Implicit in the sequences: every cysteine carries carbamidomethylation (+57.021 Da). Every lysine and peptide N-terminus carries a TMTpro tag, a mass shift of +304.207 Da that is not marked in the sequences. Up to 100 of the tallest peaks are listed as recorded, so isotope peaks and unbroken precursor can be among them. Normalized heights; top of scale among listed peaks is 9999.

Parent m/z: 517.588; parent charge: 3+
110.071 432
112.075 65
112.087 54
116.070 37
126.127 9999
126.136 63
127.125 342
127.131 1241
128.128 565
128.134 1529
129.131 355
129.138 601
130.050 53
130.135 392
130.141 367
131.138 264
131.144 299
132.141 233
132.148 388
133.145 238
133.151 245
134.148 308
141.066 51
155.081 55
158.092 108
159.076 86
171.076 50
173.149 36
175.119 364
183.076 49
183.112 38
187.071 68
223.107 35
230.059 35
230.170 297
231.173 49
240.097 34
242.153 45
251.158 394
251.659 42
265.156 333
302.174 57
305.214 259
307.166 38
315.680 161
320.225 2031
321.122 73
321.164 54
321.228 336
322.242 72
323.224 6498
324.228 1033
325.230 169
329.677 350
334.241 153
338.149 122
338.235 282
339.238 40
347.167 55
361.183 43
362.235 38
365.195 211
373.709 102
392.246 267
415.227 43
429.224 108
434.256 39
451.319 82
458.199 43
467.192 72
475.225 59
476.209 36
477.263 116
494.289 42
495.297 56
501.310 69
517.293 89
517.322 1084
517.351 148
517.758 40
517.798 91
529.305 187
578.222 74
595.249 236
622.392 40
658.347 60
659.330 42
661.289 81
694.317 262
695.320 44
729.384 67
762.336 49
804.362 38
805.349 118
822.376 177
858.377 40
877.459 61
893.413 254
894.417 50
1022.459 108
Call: SHEAQVQEM(diox)R
Posterior probability: 0.90
Other possibilities: none close
Calculated monoisotopic mass: 1549.7479 Da
Share of listed intensity explained: 59%
Bonds covered: 9 of 9
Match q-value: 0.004
Protein match: Myosin-11 (MYH11, P35749)
Taxon: Homo sapiens
Neutral mass: 1549.742 Da
Annotation:
110.07	imm. H
112.09	imm. R-17
126.13	reporter ion
126.14	reporter ion
127.13	reporter ion
127.13	reporter ion
128.13	reporter ion
128.13	reporter ion
129.13	reporter ion
129.14	reporter ion
130.14	reporter ion
130.14	reporter ion
131.14	reporter ion
131.14	reporter ion
132.14	reporter ion
132.15	reporter ion
133.15	reporter ion
133.15	reporter ion
134.15	reporter ion
158.09	y1-17
175.12	y1
265.16	b2^2
305.21	cleaved tag
321.12	y2-17
329.68	b3^2
338.15	y2
365.20	b4^2
392.25	b1
429.22	b5^2
467.19	y3
501.31	a2
529.31	b2
578.22	y4-17
595.25	y4
658.35	b3
694.32	y5
695.32	y5 M+1
729.38	b4
804.36	y6-18
805.35	y6-17
822.38	y6
893.41	y7
894.42	y7 M+1
1022.46	y8

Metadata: The sample was sourced from Homo sapiens. Digestion of the proteins employed trypsin. Measured on Orbitrap Exploris 480 (HCD).